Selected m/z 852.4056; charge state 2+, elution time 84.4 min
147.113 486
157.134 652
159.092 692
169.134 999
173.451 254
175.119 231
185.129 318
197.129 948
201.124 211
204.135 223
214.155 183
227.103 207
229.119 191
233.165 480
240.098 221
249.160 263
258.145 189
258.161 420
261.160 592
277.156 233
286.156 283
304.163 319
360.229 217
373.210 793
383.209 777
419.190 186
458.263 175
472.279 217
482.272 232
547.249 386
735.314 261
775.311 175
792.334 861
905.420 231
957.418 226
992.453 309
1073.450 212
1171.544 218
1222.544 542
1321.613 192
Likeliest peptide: PVWVTESIGGMNNDGK - confident
Mods: none
Calculated monoisotopic mass: 1702.7985 Da
Precursor error: -1.1 ppm
Explained intensity: 55%
Bond coverage: 10 of 15
Protein match: Formate acetyltransferase (pflB, D5RDZ7)
Location: 319-334
Neutral mass: 1702.797 Da
Order not fixed by the main ion series: P1-V2, T5-E6, G10-M11, N12-D14
Annotation: a2 169.134, b2 197.129, y8 792.334, b3 383.209, immonium W 159.092, y12 1222.544, y1 147.113, internal VW-CO 258.161, y5 547.249, y10 992.453, internal VW 286.156, y7 735.314, y9 905.420, y2 204.135, internal VT 201.124, y13 1321.613, internal SIG 258.145, y8-NH3 775.311

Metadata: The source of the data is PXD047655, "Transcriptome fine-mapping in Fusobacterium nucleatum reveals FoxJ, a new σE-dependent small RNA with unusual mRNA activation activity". Biological source: Fusobacterium nucleatum subsp. nucleatum ATCC 23726. The sample: strain: ATCC 23726; material: cells; genome: NZ_CP028109.1. Protease used: trypsin. MS instrument: Orbitrap Fusion | fragmentation: HCD.